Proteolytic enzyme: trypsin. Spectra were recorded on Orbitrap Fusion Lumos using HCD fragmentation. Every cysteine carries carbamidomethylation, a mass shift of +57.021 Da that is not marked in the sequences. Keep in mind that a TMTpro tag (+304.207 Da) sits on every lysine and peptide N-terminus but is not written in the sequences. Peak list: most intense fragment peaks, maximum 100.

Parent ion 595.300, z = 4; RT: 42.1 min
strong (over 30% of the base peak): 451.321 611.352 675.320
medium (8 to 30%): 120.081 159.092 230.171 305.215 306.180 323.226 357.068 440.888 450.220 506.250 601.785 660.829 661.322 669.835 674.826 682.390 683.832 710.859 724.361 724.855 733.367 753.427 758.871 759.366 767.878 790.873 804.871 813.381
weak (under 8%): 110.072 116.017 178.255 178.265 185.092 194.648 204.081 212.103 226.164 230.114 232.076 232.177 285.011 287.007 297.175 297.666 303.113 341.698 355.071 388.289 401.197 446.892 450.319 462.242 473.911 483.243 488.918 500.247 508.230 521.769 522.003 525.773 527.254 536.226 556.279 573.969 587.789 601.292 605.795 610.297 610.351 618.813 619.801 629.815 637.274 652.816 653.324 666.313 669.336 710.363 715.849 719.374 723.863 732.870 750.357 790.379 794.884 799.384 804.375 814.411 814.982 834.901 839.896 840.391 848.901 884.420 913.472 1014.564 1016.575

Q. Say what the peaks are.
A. 110.072 (immonium H) | 120.081 (immonium F) | 159.092 (immonium W) | 204.081 (internal CA-CO) | 226.164 (y(1)²⁺) | 232.076 (internal CA) | 297.666 (y(2)-NH3²⁺) | 303.113 (internal CAA) | 305.215 (intact tag) | 306.180 (y(2)²⁺) | 341.698 (y(3)²⁺) | 451.321 (y(1)) | 521.769 (b(6)-NH3²⁺) | 601.292 (b(7)-H2O²⁺) | 601.785 (b(7)-NH3²⁺) | 610.297 (b(7)²⁺) | 611.352 (y(2)) | 674.826 (b(8)-H2O²⁺) | 675.320 (b(8)-NH3²⁺) | 682.390 (y(3)) | 683.832 (b(8)²⁺) | 724.361 (b(9)-H2O²⁺) | 724.855 (b(9)-NH3²⁺) | 733.367 (b(9)²⁺) | 753.427 (y(4)) | 804.375 (b(10)-H2O²⁺) | 804.871 (b(10)-NH3²⁺) | 813.381 (b(10)²⁺) | 839.896 (b(11)-H2O²⁺) | 840.391 (b(11)-NH3²⁺) | 848.901 (b(11)²⁺) | 884.420 (b(12)²⁺)

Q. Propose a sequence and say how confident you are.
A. QTWHTTCFVCAACK
How sure: high

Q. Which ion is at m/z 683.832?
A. The ion b(8)²⁺ gives the peak at m/z 683.832; it corresponds to the first 8 residues (QTWHTTCF), charge 2+.

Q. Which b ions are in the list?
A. b7, b8, b9, b10, b11 and b12.

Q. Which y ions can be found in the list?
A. y1, y2, y3 and y4.